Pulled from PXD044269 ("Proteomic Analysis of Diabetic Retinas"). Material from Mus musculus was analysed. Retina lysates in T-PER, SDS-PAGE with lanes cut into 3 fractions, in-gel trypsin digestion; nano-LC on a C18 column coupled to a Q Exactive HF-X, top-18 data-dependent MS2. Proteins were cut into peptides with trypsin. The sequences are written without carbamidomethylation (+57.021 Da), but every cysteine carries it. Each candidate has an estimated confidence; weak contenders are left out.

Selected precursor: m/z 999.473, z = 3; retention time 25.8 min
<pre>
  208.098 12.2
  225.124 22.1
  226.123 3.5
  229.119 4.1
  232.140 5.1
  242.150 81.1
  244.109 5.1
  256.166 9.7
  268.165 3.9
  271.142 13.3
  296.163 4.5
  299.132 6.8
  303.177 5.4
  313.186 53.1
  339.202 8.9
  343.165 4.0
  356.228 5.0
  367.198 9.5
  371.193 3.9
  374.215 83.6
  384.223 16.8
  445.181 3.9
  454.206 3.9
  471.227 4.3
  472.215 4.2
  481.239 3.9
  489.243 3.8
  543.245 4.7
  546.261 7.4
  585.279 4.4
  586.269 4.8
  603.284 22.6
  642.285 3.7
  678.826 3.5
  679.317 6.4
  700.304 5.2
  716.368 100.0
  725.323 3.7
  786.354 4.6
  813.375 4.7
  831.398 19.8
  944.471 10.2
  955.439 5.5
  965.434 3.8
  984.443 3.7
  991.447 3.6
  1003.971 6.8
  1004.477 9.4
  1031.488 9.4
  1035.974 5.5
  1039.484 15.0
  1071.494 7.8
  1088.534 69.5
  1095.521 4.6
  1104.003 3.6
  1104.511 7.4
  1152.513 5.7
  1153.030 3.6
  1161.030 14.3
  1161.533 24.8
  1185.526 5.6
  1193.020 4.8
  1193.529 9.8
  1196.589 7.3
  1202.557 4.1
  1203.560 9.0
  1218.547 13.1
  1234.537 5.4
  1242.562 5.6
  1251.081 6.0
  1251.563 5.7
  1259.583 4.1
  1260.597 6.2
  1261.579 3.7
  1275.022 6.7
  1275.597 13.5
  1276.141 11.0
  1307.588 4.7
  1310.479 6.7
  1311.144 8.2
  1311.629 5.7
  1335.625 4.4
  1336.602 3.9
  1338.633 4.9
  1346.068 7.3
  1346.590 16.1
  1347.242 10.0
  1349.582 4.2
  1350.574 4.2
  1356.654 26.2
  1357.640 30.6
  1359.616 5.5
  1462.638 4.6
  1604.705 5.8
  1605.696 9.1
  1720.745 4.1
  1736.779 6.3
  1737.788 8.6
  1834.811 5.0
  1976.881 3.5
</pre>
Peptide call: LQAALDNEAGGRPAM(+15.99)EPGNGSLDLGGDAAGR
How sure: high
Mods: oxidation on M15
Cleavages seen: 19 of 30
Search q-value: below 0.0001
Protein: Heterogeneous nuclear ribonucleoprotein U (Hnrnpu, Q8VEK3)
Protein's organism: Mus musculus
Observed mass: 2995.397 Da
Stretches of unproven order: L1-Q2, L5-E8, G10-R12, P13-E16, G20-S21, G30-R31
Peak assignments:
mz,ion
225.124,b(2)-NH3
229.119,internal-LD
232.140,y(2)
242.150,b(2)
256.166,internal-AAL
296.163,b(3)-NH3
303.177,y(3)
313.186,b(3)
356.228,a(4)
367.198,b(4)-NH3
371.193,internal-AALD
374.215,y(4)
384.223,b(4)
471.227,y(5)-H2O
472.215,y(5)-NH3
489.243,y(5)
546.261,y(6)
585.279,y(7)-H2O
586.269,y(7)-NH3
603.284,y(7)
678.826,y(15)^2
716.368,y(8)
813.375,y(9)-H2O
831.398,y(9)
944.471,y(10)
1035.974,y(22)^2
1071.494,y(23)^2
1088.534,y(12)
1185.526,y(13)-NH3
1196.589,b(12)
1202.557,y(13)
1242.562,y(14)-NH3
1259.583,y(14)
1260.597,y(14)+i
1338.633,y(15)-H2O
1356.654,y(15)
1737.788,b(17)